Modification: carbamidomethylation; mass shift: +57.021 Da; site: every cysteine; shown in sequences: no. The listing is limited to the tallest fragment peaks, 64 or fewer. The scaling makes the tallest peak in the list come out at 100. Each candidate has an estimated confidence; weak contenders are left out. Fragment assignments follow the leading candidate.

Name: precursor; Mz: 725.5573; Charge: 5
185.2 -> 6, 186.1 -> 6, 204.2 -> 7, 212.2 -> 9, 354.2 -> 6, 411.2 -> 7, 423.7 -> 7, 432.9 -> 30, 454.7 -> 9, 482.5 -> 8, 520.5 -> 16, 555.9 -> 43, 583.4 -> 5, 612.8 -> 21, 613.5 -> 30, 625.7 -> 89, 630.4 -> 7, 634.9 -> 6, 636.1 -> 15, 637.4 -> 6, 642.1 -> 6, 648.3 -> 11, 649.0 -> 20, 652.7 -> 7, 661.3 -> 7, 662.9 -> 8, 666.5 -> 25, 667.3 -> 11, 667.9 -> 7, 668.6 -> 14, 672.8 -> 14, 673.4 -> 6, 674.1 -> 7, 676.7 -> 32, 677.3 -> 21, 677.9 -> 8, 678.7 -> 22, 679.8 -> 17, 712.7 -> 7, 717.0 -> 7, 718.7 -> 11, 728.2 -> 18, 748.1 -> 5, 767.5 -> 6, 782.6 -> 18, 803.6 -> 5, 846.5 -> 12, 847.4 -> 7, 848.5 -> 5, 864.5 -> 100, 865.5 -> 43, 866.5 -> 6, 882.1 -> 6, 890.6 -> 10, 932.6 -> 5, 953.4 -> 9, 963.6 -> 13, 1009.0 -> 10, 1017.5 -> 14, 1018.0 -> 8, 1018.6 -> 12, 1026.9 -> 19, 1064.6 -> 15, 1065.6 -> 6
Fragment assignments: 204.2 = y2, 666.5 = y6, 767.5 = y7, 864.5 = y8, 432.9 = y8²⁺, 963.6 = y9, 482.5 = y9²⁺, 1064.6 = y10, 583.4 = y11²⁺, 454.7 = b8²⁺, 520.5 = b9²⁺, 555.9 = b10²⁺, 612.8 = b11²⁺, 676.7 = b13²⁺, 782.6 = b15²⁺, 1026.9 = b20²⁺, 846.5 = y8-H2O, 803.6 = b7-H2O, 1017.5 = b20-H2O²⁺, 890.6 = b17²⁺ or b8-H2O, 953.4 = b27³⁺ or b19-H2O²⁺, 667.3 = y6 M+1, 865.5 = y8 M+1, 1065.6 = y10 M+1
Sequence: HDREGLLSMANAGPNTN(+0.98)GSQFFITTVPTPHLDGK
Certainty: uncertain, 60%
Not ruled out: HDREGLLSMANAGPN(+0.98)TNGSQFFITTVPTPHLDGK (outside chance, 15%); HDREGLLSMAN(+0.98)AGPNTNGSQFFITTVPTPHLDGK (outside chance, 15%)
From protein: Peptidyl-prolyl cis-trans isomerase D (Ppid, Q9CR16) | Location: 112-145 | Taxon: Mus musculus | Measured neutral mass: 3622.750 Da

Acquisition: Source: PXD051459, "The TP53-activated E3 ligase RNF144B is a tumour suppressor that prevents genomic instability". Derived from Mus musculus. Sample conditions: material: oncogene-expressing (E1A, HRas G12V) mouse embryonic fibroblasts; genotype: Rnf144b knockdown (shRNA); medium: DMEM with 10% FBS. enzyme=trypsin. Spectra from Orbitrap Eclipse, fragmentation method HCD. Expect fragment mass errors of up to 0.5 m/z.